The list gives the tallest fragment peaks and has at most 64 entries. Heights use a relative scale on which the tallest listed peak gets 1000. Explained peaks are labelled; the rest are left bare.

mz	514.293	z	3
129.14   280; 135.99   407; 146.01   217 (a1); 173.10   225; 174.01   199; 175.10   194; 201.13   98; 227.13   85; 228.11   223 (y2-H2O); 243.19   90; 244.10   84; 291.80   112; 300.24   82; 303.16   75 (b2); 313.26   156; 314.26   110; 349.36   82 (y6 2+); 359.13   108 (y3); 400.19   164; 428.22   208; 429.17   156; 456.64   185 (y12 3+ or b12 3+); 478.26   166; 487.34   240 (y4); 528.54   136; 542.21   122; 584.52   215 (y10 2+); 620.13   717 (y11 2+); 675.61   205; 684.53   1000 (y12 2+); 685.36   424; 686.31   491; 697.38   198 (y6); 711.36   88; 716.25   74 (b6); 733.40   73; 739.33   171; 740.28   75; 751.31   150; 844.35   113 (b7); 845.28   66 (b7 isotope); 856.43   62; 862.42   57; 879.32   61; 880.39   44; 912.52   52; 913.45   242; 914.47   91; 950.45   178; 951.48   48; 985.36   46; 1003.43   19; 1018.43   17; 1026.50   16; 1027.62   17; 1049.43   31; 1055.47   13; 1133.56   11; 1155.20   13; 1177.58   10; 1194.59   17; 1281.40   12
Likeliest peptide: [+42.0106]-MEASRVQPIKLAR
Assignment confidence: very strong, 99%
Modifications: acetylation on the N-terminus
Elemental formula: C66H117N21O19S
Theoretical neutral mass: 1539.8555 Da
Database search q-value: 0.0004
Protein: Small ribosomal subunit protein eS28 (rps28.L, A0A974DZW0)
Location: 1-13
Taxon: Xenopus laevis
Measured neutral mass: 1539.857 Da
Order not fixed by the main ion series: S4-V6, P8-I9, L11-R13

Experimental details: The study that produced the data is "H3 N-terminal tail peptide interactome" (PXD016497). The sample analysed here came from Xenopus laevis. Recorded for this sample: material: egg extract; extract: biotinylated H3.3 N-terminal tail peptide pull-down, streptavidin beads. Digestion protease: trypsin. Precursors were fragmented using HCD; instrument: Orbitrap Fusion. Fragment masses are of low resolution, good to about 0.5 m/z.